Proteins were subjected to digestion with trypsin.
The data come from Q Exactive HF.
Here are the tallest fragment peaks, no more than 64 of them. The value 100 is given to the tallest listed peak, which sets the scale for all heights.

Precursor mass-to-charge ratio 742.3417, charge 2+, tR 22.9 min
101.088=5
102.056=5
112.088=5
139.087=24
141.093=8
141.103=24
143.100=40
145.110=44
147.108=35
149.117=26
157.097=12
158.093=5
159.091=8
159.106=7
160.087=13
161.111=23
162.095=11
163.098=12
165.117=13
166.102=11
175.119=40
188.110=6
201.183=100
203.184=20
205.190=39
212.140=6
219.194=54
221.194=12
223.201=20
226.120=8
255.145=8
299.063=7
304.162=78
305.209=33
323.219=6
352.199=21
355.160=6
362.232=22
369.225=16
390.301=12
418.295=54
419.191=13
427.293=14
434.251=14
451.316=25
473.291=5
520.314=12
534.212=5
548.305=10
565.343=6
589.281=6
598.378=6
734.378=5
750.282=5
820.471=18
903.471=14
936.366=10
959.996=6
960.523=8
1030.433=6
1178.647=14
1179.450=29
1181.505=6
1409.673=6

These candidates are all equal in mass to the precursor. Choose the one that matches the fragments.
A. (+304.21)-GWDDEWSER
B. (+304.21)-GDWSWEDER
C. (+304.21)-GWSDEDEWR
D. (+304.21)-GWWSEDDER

Candidate D, (+304.21)-GWWSEDDER. b and y ions with a match: 5 for A, 4 for B, 4 for C and 9 for D.

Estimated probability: 99%
Fragment annotation: 102.056 (immonium E), 112.088 (immonium R-NH3), 158.093 (y1-NH3), 159.091 (immonium W), 175.119 (y1), 304.162 (y2), 305.209 (intact tag), 362.232 (b1), 419.191 (y3), 520.314 (a2), 534.212 (y4), 548.305 (b2), 734.378 (b3), 750.282 (y6), 936.366 (y7)